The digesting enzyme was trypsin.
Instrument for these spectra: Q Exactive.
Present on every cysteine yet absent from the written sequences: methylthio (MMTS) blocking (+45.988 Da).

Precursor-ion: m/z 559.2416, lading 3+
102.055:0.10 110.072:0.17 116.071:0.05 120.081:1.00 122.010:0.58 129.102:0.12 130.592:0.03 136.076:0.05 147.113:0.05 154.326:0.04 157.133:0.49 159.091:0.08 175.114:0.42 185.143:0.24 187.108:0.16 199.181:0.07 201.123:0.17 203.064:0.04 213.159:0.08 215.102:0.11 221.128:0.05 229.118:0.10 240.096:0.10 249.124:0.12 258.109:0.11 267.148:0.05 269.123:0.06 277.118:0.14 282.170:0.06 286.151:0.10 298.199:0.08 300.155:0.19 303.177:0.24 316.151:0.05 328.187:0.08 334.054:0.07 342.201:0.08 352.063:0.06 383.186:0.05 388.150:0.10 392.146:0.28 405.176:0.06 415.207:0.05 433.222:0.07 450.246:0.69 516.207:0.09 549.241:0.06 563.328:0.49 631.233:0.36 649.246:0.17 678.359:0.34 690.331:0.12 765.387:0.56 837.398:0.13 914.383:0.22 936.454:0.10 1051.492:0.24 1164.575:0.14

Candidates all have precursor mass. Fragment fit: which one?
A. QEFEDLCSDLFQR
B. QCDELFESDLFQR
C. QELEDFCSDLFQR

(A)
Tally of matched b and y ions: 10 for A, 6 for B and 8 for C.

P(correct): 99%
Ions assigned:
imm(E)	102.06
imm(F)	120.08
int. DL-CO	201.12
int. SD	203.06
int. DL	229.12
b2-H2O+	240.10
int. EF-CO	249.12
b2+	258.11
int. EF	277.12
y4++	282.17
y2-NH3+	286.15
y2+	303.18
int. SDL	316.15
int. CSD-H2O	334.05
int. CSD	352.06
b3-NH3+	388.15
int. FED	392.15
b3+	405.18
y3-NH3+	433.22
y3+	450.25
b4-H2O+	516.21
y4+	563.33
b5-H2O+	631.23
b5+	649.25
y5+	678.36
y6+	765.39
y7+	914.38
Another precursor seems to contribute: AIDVIIDVFHQYSR/3 at m/z 559.30, with b3+ 300.16, y5+ 690.33, y6+ 837.40, y8+ 1051.49, y9+ 1164.58